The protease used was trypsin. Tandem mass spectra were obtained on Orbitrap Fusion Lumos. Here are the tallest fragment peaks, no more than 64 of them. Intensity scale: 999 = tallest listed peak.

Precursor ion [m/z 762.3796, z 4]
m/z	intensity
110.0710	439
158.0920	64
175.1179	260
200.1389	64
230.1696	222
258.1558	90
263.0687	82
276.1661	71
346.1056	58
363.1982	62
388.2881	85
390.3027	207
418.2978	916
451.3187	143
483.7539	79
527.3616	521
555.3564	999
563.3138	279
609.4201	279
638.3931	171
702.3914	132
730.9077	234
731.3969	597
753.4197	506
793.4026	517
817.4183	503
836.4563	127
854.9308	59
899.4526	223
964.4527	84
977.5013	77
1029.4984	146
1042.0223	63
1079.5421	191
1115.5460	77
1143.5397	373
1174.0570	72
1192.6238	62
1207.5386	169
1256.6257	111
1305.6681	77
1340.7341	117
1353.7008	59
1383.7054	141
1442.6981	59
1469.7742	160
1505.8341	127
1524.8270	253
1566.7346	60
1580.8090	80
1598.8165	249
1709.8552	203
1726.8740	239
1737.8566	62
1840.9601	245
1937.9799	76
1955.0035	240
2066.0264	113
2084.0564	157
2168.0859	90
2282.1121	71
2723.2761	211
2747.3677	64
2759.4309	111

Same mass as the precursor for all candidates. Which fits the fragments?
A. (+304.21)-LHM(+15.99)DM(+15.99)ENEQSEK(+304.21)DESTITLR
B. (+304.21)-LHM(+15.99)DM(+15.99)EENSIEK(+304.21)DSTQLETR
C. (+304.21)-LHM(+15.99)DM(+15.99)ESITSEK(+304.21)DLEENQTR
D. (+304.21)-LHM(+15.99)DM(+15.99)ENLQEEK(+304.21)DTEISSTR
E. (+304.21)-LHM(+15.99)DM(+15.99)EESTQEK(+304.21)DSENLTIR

D, peptide (+304.21)-LHM(+15.99)DM(+15.99)ENLQEEK(+304.21)DTEISSTR. Match counts for b and y ions: 10 for A, 10 for B, 11 for C, 18 for D and 9 for E.

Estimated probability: 0.99
Matched peaks: 110.0710 [imm. H], 158.0920 [y1-NH3], 175.1179 [y1], 258.1558 [y2-H2O], 263.0687 [internal M(+15.99)D], 276.1661 [y2], 363.1982 [y3], 390.3027 [a1], 418.2978 [b1], 527.3616 [a2], 555.3564 [b2], 563.3138 [y5], 638.3931 [b3-CH4SO], 702.3914 [b3], 753.4197 [b4-CH4SO], 793.4026 [y7], 817.4183 [b4], 854.9308 [y12-H2O^2], 964.4527 [b5], 977.5013 [y14^2], 1029.4984 [b6-CH4SO], 1042.0223 [y15^2], 1115.5460 [y16^2], 1143.5397 [b7-CH4SO], 1207.5386 [b7], 1256.6257 [b8-CH4SO], 1340.7341 [y9], 1469.7742 [y10], 1580.8090 [y11-H2O], 1598.8165 [y11], 1709.8552 [y12-NH3], 1726.8740 [y12], 2066.0264 [y15-NH3]